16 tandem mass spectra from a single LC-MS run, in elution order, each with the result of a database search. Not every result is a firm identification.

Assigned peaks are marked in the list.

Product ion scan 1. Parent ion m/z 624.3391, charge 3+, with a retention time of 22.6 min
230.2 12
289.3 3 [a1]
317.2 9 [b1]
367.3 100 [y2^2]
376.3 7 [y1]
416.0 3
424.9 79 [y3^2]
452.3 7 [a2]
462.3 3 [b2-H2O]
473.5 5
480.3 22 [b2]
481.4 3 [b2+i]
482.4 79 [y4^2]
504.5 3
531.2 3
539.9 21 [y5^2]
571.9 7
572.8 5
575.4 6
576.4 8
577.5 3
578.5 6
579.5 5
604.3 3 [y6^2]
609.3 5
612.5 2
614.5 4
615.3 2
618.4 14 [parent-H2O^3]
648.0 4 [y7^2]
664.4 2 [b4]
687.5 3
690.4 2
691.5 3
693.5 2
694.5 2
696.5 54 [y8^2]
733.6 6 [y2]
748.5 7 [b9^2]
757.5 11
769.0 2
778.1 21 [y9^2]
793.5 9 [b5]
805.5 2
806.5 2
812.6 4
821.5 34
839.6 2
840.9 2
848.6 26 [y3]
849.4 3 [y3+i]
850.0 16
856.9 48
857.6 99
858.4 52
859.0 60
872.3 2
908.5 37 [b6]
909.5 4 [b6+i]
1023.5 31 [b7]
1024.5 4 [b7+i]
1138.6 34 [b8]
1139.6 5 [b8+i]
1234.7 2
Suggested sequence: (+229.16)-SYPSEDDDK(+229.16)K(+229.16)
Confidence in the match: high, 99%
Close rivals: none found
Precursor mass error: +1.4 ppm; From protein: Chromobox protein homolog 1 (CBX1, P83916); Precursor neutral mass: 1869.995 Da

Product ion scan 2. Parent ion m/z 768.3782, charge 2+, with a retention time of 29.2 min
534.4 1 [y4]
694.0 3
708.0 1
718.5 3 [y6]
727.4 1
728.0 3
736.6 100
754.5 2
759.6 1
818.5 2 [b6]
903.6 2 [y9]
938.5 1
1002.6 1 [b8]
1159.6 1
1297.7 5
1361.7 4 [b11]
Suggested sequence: (+229.16)-M(+15.99)QQGGAPSPFDR
Confidence in the match: fairly high, 90%
Close rivals: none found
Precursor mass error: +1.1 ppm; From protein: ATP-dependent 6-phosphofructokinase, platelet type (PFKP, Q01813); Precursor neutral mass: 1534.742 Da

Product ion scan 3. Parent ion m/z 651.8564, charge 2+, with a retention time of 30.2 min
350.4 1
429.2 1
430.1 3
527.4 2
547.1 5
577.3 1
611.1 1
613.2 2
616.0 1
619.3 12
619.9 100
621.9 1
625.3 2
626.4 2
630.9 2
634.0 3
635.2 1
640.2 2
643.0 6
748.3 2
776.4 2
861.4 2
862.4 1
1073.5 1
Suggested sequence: no reliable match
Precursor neutral mass: 1301.698 Da

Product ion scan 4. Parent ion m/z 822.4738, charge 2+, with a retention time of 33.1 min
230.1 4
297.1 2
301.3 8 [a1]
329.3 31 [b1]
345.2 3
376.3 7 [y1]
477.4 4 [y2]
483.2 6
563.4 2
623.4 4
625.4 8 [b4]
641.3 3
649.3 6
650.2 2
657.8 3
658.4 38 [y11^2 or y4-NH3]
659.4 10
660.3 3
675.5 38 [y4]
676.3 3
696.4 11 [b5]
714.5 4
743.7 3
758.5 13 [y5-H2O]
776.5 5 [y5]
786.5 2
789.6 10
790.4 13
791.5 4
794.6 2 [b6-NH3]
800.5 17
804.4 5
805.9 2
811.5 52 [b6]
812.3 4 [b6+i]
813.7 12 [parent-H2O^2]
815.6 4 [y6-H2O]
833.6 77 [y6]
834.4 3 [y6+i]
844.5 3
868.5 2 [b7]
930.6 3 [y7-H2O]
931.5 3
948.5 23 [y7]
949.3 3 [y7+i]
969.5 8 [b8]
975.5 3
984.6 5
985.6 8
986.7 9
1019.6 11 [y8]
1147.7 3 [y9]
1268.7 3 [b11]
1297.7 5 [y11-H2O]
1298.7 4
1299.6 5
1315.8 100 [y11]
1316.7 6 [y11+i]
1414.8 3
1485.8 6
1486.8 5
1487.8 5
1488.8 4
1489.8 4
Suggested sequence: (+229.16)-VPAQAN(+0.98)GTPTTK(+229.16)
Confidence in the match: high, 99%
Close rivals: none found
Precursor mass error: +2.1 ppm; From protein: Myb-binding protein 1A (MYBBP1A, Q9BQG0); Precursor neutral mass: 1642.933 Da

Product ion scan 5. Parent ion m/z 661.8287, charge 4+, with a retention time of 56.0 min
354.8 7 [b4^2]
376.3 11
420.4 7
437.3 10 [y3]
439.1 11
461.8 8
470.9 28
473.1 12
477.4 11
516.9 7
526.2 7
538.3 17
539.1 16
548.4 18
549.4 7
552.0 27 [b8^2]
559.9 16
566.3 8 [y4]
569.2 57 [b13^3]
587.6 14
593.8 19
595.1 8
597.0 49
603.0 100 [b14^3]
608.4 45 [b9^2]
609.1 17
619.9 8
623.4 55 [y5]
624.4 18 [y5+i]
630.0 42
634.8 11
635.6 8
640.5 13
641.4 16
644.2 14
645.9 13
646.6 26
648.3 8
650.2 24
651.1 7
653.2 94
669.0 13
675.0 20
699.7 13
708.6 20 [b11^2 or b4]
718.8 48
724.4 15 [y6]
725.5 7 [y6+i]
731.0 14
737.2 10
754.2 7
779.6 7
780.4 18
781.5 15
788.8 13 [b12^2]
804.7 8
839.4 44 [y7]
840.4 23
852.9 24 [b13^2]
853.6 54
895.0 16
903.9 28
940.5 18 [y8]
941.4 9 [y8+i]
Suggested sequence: (+229.16)-VLHEAEGHIVTC(+57.02)ETN(+0.98)TGEVYR
Confidence in the match: fairly high, 95%
Close rivals: none found
Precursor mass error: +2.1 ppm; From protein: Small nuclear ribonucleoprotein Sm D3 (SNRPD3, P62318); Precursor neutral mass: 2643.286 Da

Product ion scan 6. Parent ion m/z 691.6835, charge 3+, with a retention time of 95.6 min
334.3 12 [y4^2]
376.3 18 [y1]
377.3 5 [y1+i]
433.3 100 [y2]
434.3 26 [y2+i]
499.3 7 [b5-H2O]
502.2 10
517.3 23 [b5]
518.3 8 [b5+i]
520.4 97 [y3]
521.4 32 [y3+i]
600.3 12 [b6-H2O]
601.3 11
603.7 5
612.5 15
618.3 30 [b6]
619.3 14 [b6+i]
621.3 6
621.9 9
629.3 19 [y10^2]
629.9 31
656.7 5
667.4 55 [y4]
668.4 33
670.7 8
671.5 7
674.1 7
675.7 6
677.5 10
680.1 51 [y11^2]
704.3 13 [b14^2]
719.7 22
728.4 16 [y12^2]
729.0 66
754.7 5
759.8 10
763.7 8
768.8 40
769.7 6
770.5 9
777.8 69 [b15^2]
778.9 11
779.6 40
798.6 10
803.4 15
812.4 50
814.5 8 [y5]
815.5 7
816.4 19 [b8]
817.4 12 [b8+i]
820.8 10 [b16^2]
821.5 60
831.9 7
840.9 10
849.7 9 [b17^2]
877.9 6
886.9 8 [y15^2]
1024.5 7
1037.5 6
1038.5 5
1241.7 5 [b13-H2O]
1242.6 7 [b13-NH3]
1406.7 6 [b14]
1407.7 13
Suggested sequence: TAESQTPTPSATSFFSGK(+229.16)
Confidence in the match: high, 99%
Close rivals: none found
Precursor mass error: +1.0 ppm; From protein: Double-stranded RNA-specific adenosine deaminase (ADAR, P55265); Precursor neutral mass: 2072.029 Da

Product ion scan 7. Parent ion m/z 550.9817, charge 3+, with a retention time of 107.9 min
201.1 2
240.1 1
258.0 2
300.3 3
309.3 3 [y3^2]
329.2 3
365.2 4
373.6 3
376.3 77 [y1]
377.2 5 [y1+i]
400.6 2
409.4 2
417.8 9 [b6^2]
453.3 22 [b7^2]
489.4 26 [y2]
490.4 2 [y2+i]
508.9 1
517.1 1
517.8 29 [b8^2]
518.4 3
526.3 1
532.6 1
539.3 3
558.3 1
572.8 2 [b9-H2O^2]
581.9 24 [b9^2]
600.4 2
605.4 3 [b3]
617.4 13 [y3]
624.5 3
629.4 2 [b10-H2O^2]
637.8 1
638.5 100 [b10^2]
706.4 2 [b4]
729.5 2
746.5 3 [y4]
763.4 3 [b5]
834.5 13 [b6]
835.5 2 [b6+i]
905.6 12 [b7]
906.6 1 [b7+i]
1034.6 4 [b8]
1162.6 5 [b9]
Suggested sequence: (+229.16)-PFMTGAAEQIK(+229.16)
Confidence in the match: fairly high, 95%
Close rivals: none found
Precursor mass error: +1.0 ppm; Precursor neutral mass: 1649.923 Da

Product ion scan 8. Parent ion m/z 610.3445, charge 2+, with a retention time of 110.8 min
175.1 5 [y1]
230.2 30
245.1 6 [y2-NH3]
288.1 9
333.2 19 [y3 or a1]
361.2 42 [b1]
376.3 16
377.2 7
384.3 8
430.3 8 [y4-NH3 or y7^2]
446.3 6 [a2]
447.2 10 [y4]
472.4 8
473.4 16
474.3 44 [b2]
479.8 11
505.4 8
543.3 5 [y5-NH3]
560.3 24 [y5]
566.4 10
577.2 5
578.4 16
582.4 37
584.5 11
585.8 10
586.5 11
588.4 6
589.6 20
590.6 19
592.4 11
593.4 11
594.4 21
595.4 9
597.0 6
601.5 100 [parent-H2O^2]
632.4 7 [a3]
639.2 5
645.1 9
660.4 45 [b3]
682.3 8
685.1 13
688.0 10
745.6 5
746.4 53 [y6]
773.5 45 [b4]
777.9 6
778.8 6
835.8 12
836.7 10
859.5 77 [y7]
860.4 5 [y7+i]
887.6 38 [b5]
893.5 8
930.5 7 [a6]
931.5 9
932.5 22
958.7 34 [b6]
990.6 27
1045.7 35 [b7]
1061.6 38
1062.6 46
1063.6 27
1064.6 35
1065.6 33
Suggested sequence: (+229.16)-MLWLNASR
Confidence in the match: high, 99%
Close rivals: none found
Precursor mass error: -0.1 ppm; From protein: FACT complex subunit SSRP1 (SSRP1, Q08945); Precursor neutral mass: 1218.674 Da

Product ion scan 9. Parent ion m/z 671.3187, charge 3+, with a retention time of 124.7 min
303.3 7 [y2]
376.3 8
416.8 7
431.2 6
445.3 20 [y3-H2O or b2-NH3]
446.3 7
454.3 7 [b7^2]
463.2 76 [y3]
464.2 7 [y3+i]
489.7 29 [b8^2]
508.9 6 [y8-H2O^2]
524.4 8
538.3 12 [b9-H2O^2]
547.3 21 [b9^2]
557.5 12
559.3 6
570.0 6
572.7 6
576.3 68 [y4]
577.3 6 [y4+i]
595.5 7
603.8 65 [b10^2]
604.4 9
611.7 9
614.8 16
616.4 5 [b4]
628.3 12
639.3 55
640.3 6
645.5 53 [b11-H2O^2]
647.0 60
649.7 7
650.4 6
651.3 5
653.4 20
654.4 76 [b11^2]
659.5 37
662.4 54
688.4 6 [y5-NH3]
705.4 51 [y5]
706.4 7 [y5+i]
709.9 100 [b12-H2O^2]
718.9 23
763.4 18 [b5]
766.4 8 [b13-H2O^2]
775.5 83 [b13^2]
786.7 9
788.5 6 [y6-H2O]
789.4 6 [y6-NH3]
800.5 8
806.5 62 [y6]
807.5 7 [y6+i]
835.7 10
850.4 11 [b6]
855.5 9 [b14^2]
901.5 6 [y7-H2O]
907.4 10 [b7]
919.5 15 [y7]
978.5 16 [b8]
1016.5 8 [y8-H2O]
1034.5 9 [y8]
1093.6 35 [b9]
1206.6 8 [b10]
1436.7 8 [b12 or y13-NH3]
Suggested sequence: (+229.16)-MTN(-17.03)GFSGADLTEIC(+57.02)QR
Confidence in the match: low, 60%
Close rivals: none found
Precursor neutral mass: 2010.934 Da

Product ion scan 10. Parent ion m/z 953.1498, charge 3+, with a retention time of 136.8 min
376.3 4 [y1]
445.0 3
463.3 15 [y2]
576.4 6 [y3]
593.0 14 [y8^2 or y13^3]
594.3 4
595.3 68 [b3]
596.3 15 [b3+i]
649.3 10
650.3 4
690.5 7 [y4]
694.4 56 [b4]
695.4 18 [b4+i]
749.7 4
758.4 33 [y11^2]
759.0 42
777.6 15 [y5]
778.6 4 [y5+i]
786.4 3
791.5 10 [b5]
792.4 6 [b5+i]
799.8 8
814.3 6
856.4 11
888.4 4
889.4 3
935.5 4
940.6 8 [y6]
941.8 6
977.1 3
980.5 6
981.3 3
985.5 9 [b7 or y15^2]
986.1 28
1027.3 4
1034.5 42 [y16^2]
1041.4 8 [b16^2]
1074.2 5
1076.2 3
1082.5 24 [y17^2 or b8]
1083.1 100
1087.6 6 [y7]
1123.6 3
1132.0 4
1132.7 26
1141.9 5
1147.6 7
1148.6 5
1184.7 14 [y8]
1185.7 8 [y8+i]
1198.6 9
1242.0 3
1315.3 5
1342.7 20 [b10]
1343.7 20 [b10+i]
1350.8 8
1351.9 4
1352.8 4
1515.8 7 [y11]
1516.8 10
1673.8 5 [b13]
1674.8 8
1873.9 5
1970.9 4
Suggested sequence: (+229.16)-SYDVPPPPMEPD(-18.01)HPFYSNISK(+229.16)
Confidence in the match: fairly high, 85%
Close rivals: none found
Precursor mass error: +2.7 ppm; Precursor neutral mass: 2856.428 Da

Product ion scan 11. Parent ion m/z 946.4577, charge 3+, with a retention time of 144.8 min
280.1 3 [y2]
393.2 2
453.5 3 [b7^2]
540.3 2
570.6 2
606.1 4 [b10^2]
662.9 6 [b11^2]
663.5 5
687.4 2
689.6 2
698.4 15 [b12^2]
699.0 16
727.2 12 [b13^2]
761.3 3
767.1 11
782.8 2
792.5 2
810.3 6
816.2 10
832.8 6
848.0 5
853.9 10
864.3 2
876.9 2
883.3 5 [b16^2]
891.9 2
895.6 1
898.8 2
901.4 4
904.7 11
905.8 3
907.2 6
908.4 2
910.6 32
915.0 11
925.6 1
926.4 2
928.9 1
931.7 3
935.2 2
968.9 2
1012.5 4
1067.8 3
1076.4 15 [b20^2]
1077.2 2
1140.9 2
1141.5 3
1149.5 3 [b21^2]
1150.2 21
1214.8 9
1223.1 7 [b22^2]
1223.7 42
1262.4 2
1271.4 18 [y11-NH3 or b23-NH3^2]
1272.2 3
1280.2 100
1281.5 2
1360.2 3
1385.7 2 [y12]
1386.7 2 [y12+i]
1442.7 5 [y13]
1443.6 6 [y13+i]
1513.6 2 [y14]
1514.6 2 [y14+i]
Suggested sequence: (+229.16)-HTGPGILSM(+15.99)ANAGPNTNGSQFFIC(+57.02)T
Confidence in the match: high, 99%
Close rivals: none found
Precursor mass error: +1.3 ppm; From protein: Peptidyl-prolyl cis-trans isomerase A (PPIA, P62937); Precursor neutral mass: 2836.351 Da

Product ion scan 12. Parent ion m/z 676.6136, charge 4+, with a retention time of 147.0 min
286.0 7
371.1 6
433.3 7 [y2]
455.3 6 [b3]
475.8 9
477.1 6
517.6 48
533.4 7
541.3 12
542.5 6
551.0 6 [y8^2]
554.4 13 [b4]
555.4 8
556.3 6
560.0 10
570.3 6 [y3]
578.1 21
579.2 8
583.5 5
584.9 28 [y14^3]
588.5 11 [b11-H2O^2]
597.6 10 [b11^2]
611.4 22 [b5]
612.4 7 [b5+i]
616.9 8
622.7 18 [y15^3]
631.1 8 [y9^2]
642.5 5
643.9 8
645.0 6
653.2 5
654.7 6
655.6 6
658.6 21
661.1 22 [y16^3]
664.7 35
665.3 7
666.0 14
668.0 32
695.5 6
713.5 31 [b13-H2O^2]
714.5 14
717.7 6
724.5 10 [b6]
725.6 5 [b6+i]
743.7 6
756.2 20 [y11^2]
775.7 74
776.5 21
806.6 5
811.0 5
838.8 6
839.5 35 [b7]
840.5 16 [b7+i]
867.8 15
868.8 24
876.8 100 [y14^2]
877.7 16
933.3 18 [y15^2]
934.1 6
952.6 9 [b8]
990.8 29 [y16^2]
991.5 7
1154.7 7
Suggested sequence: (+229.16)-GPAVGIDLGT(-18.01)TYSC(+57.02)VGVFQHGK(+229.16)
Confidence in the match: very low, 35%
Close rivals: (+229.16)-GPAVGIDLGTTYS(-18.01)C(+57.02)VGVFQHGK(+229.16) (very low, 25%); (+229.16)-GPAVGIDLGTT(-18.01)YSC(+57.02)VGVFQHGK(+229.16) (very low, 25%)
From protein: Heat shock cognate 71 kDa protein (HSPA8, P11142); Precursor neutral mass: 2702.425 Da

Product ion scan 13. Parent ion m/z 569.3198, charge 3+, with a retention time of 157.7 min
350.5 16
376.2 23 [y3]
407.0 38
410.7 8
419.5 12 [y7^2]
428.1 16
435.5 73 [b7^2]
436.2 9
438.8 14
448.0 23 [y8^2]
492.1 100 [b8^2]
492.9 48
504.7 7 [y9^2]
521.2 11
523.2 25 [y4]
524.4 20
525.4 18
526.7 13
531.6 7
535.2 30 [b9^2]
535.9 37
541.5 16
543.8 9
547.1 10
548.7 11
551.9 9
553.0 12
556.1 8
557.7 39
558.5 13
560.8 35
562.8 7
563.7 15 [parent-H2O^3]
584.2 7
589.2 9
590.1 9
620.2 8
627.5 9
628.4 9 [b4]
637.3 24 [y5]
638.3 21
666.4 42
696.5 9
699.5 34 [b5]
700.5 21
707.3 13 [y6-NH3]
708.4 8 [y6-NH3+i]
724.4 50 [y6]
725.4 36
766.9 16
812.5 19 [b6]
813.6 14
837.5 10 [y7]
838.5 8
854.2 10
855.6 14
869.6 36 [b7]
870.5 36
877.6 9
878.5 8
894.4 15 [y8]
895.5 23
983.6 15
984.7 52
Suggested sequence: (+229.16)-GLVQ(+0.98)ALGLSNFNSR
Confidence in the match: fairly high, 95%
Close rivals: none found
Precursor mass error: +0.8 ppm; From protein: Aldo-keto reductase family 1 member A1 (AKR1A1, P14550); Precursor neutral mass: 1704.938 Da

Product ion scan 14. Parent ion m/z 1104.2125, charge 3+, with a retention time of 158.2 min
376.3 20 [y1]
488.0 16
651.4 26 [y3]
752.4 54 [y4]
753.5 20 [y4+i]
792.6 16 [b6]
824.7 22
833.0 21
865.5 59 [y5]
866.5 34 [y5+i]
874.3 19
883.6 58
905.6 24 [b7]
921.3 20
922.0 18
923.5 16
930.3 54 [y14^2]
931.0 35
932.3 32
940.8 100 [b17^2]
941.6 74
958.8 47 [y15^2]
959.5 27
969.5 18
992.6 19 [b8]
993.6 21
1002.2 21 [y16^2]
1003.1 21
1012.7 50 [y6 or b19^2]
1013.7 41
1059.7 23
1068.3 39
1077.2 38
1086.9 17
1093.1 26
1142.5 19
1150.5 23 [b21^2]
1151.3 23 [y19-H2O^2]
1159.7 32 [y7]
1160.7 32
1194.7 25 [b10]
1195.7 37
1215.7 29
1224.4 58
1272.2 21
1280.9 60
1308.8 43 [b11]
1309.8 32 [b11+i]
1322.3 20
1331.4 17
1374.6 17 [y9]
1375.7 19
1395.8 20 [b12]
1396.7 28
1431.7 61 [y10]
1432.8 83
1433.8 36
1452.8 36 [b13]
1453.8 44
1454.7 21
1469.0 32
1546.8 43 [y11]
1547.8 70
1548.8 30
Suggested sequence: (+229.16)-HTGPGLLSMANSGPNTN(+0.98)GSQFFLTC(+57.02)DK(+229.16)
Confidence in the match: low, 45%
Close rivals: (+229.16)-HTGPGLLSMANSGPN(+0.98)TNGSQFFLTC(+57.02)DK(+229.16) (very low, 30%); (+229.16)-HTGPGLLSMAN(+0.98)SGPNTNGSQFFLTC(+57.02)DK(+229.16) (very low, 10%)
From protein: Peptidyl-prolyl cis-trans isomerase E (PPIE, Q9UNP9); Precursor neutral mass: 3309.616 Da

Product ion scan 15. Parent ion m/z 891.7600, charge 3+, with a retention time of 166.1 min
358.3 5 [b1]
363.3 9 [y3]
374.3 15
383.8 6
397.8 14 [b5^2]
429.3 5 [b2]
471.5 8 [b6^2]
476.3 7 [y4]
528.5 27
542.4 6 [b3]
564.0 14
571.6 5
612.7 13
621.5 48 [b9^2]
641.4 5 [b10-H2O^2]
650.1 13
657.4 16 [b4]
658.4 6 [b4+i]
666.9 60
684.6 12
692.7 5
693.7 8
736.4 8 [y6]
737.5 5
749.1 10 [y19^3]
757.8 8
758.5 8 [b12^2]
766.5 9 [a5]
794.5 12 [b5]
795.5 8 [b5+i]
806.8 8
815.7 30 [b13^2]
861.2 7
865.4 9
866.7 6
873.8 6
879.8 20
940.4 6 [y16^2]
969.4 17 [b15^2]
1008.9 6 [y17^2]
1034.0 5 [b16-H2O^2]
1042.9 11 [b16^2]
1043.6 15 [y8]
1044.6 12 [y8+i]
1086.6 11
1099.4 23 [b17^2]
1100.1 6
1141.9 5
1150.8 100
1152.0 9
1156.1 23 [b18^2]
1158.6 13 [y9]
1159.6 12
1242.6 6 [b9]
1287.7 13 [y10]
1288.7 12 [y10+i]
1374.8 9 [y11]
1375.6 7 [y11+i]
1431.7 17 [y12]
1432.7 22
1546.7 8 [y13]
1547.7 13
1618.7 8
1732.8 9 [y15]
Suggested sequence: (+229.16)-QALDHFN(+0.98)ADGSEDFC(+57.02)FLLSTR
Confidence in the match: medium, 80%
Close rivals: (+229.16)-QALDHFNADGSEDFC(+57.02)FLLSTR via the M+1 peak (very low, 10%)
From protein: Chromodomain-helicase-DNA-binding protein 2 (CHD2, O14647); Precursor neutral mass: 2672.258 Da

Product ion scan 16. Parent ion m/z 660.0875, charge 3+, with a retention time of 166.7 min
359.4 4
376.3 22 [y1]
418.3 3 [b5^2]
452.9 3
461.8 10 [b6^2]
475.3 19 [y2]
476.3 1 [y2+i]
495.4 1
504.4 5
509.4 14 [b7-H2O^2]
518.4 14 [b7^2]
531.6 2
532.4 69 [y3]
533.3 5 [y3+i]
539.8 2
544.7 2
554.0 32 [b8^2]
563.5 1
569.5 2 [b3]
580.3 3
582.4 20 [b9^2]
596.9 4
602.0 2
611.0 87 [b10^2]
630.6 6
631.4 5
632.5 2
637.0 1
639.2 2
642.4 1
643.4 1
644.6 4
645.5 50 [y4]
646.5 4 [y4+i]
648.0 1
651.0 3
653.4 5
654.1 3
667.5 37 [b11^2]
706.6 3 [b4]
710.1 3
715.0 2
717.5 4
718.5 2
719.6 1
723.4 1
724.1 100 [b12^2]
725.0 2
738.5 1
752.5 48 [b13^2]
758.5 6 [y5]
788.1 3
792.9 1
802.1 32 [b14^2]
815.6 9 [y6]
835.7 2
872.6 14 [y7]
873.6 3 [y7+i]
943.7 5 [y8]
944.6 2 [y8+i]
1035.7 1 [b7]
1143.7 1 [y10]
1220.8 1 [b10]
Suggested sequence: (+229.16)-LLIHQ(+0.98)SLAGGIIGVK(+229.16)
Confidence in the match: high, 99%
Close rivals: none found
Precursor mass error: +0.7 ppm; From protein: Heterogeneous nuclear ribonucleoprotein K (HNRNPK, P61978); Precursor neutral mass: 1977.241 Da

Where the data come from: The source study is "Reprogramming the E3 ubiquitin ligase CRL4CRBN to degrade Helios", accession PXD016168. The sample is from Homo sapiens. Conditions of this sample: run type: fraction series; strain: Jurkat; material: cells; health: T-cell acute lymphoblastic leukemia cell line; time: 4 hours; tmt channels: vehicle (DMSO) x3, ALV1 1 µM, ALV2 1 µM; fraction: 8. The digest was prepared with trypsin. For these measurements the instrument was Orbitrap Fusion Lumos and fragmentation was done by CID. Fragment masses are of low resolution, good to about 0.5 m/z.